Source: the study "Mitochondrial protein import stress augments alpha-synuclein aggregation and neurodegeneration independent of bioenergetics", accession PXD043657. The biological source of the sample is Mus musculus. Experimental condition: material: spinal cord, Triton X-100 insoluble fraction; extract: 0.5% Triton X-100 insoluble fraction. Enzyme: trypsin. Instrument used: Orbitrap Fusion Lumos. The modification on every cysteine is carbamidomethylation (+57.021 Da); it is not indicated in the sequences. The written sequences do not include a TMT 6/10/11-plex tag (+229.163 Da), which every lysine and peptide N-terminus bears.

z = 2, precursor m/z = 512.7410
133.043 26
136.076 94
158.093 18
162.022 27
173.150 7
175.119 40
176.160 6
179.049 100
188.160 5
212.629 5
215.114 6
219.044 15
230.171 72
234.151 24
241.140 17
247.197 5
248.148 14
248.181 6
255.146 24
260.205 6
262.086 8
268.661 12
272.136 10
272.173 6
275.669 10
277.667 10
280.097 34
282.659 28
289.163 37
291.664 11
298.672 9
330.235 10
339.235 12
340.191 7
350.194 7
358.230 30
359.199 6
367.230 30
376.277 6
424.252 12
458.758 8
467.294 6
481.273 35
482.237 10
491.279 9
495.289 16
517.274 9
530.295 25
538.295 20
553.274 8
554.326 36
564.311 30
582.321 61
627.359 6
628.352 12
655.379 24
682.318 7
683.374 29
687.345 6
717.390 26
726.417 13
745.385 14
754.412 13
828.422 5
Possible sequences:
1) HGGTYTC - near certain, 99%
Elemental formula: C40[13C]4H66N11[15N]O14S | Calculated mass: 1023.4647 Da | Error: +2.7 ppm | Backbone bonds with an ion: 6 of 6 | Protein: Contactin-2 (Cntn2, Q61330) | Location: 583-589 | Peptide ends: one end was not made by the enzyme | Order not shown by the fragments: none
Ions assigned: 179.049 [y1] | 136.076 [Y immonium] | 230.171 [whole tag] | 582.321 [b4] | 554.326 [a4] | 481.273 [b3] | 280.097 [y2] | 564.311 [b4-18] | 367.230 [b1] | 282.659 [b4-18^2] | 133.043 [C(cam) immonium] | 717.390 [a5] | 745.385 [b5] | 424.252 [b2] | 339.235 [a1] | 291.664 [b4^2] | 262.086 [y2-18] | 828.422 [b6-18]